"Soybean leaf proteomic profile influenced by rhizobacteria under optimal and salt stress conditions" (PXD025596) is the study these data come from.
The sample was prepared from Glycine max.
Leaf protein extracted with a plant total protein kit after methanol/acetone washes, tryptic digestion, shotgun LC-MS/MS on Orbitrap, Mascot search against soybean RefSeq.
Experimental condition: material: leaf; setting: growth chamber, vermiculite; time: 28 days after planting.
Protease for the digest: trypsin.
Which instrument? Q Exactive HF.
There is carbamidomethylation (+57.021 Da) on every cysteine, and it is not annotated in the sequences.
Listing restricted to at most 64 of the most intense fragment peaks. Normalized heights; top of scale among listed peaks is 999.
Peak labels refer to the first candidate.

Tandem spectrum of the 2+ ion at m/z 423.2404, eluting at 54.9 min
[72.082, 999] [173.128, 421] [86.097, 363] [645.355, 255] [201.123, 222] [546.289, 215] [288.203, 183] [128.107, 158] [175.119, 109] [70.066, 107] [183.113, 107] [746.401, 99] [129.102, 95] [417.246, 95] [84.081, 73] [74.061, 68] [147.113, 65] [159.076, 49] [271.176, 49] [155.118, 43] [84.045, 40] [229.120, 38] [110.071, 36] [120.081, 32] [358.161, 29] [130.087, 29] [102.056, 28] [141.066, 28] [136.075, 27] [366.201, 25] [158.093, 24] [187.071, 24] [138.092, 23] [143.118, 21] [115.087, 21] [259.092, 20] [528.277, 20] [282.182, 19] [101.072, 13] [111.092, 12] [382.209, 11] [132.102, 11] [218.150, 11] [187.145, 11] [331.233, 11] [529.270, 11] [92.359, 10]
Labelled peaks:
m/z 72.082: imm. V
m/z 74.061: imm. T
m/z 84.045: imm. E-H2O
m/z 86.097: imm. L/I
m/z 102.056: imm. E
m/z 158.093: y(1)-NH3
m/z 173.128: a(2)
m/z 175.119: y(1)
m/z 183.113: b(2)-H2O
m/z 201.123: b(2)
m/z 229.120: internal-VE
m/z 259.092: internal-EE
m/z 271.176: y(2)-NH3
m/z 282.182: b(3)-H2O
m/z 288.203: y(2)
m/z 358.161: internal-VEE
m/z 417.246: y(3)
m/z 528.277: y(4)-H2O
m/z 546.289: y(4)
m/z 645.355: y(5)
m/z 746.401: y(6)
Likeliest peptide: VTVEEIR (99%)
Calculated monoisotopic mass: 844.4654 Da | Precursor mass error: +1.0 ppm | Backbone bonds with an ion: 6 of 6 | Neutral mass: 844.466 Da | Residues the ladder does not order: none